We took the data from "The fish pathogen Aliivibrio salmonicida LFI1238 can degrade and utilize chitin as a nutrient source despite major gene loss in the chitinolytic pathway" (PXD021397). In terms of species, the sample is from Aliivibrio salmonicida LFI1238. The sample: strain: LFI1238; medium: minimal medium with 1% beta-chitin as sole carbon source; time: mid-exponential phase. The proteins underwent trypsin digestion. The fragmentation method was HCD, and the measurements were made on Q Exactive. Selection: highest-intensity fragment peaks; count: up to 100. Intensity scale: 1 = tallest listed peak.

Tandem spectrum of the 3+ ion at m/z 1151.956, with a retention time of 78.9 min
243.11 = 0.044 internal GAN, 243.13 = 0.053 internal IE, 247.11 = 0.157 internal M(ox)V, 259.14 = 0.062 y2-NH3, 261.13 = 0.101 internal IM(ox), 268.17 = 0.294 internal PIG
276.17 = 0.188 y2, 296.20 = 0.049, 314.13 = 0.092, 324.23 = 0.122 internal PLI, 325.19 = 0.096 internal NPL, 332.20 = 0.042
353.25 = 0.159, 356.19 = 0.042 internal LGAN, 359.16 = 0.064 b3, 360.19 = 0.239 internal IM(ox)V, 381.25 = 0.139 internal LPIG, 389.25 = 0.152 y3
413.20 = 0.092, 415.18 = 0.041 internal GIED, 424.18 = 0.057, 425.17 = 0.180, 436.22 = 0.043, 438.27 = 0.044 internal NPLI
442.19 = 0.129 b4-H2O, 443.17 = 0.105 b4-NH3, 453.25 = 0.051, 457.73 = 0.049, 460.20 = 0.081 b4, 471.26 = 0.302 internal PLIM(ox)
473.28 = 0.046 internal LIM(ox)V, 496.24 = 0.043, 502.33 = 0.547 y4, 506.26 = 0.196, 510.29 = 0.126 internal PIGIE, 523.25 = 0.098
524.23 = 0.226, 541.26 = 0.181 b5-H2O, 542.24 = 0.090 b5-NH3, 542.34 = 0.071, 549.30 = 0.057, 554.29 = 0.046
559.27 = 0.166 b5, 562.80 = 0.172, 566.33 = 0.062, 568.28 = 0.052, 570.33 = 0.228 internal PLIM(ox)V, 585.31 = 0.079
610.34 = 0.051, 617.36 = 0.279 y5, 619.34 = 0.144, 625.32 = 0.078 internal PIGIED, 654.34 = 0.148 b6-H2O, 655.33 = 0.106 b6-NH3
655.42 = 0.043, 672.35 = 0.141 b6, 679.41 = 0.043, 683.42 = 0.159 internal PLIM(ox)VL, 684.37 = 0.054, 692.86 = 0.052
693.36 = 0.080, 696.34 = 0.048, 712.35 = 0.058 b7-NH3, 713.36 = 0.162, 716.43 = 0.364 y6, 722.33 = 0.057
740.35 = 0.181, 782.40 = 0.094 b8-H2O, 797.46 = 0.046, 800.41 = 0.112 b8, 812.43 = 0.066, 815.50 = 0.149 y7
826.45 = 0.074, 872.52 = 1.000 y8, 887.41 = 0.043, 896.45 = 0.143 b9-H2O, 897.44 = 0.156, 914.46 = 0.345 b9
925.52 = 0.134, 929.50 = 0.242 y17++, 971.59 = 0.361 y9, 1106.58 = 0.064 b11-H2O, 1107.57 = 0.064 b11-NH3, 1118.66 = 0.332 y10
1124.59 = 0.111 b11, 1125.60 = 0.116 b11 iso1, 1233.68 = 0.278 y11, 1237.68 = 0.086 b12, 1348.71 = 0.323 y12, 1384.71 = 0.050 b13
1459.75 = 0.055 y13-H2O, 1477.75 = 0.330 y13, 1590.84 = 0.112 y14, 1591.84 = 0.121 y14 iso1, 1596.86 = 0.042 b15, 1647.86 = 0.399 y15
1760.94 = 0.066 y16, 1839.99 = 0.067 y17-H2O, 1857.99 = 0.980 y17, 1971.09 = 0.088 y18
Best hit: QTETVLGANPLIM(ox)VLPIGIEDDFVGVVDLLTR, 0.99
PTMs: oxidation on M13; Elemental formula: C155H257N37O49S; Intensity explained: 77%; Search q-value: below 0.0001; Species: Aliivibrio salmonicida